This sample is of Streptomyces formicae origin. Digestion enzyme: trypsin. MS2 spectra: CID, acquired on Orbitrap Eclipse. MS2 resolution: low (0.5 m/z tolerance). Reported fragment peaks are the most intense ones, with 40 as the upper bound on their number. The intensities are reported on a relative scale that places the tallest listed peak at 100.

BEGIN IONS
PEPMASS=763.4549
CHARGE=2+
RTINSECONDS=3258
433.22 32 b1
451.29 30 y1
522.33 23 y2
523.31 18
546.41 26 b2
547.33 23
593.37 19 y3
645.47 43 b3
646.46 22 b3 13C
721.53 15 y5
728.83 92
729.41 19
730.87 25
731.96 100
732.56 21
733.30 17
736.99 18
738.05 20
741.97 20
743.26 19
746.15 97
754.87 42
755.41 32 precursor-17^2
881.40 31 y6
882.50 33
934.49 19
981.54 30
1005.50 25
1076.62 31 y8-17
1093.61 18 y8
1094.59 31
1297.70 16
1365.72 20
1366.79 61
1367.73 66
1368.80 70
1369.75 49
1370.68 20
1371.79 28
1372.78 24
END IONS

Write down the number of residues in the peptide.
It has 9 residues.

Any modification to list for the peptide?
Yes: a TMTpro tag on the N-terminus, carbamidomethylation on C4 and a TMTpro tag on K9.

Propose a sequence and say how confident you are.
1. [TMTpro]-QIVC[Carbamidomethyl]GAAAK[TMTpro] (0.99)

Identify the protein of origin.
Purple acid phosphatase (KY5_7329, A0A291QLD8), residues 335 to 343.

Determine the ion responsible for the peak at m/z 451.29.
Ion: y1. m/z: 451.29. Corresponds to the last residue (K), charge 1+.

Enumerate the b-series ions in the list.
b1, b2 and b3.